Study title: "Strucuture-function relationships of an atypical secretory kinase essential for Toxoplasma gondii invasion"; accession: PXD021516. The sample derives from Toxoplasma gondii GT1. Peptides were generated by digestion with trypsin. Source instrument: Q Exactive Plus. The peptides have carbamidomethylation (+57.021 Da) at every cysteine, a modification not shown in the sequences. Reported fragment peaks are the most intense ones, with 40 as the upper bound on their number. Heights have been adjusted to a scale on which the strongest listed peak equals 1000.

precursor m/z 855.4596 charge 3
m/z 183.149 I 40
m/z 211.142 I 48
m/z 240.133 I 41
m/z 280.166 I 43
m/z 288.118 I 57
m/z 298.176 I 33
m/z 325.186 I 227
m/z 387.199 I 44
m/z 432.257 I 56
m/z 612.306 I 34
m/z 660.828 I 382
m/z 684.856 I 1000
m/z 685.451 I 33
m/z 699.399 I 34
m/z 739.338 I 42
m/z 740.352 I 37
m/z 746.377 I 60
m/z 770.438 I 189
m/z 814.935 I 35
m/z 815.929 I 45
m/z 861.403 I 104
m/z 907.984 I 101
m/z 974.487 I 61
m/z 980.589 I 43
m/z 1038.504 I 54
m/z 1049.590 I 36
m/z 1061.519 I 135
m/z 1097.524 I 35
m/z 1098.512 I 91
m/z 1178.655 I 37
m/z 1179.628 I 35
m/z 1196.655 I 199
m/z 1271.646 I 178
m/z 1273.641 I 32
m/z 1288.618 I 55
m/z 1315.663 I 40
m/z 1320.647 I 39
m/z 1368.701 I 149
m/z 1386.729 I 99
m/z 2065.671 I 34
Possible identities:
- KLQETVAPLSEPPLSLDNAEGTVR | strong, 90%
Modifications: none
Elemental formula: C111H186N30O39
Theoretical neutral mass: 2563.3493 Da
Explained intensity: 63%
Annotation:
int PL-CO: 183.149
int PL: 211.142
int PLS-H2O: 280.166
int EGT: 288.118
int PLS: 298.176
y4: 432.257
y13(2+): 684.856
b6: 699.399
y7: 746.377
b7: 770.438
y8: 861.403
y9: 974.487
b9: 980.589
b10-H2O: 1049.590
y10: 1061.519
b11-H2O: 1178.655
b11-NH3: 1179.628
b11: 1196.655
y12: 1271.646
y13: 1368.701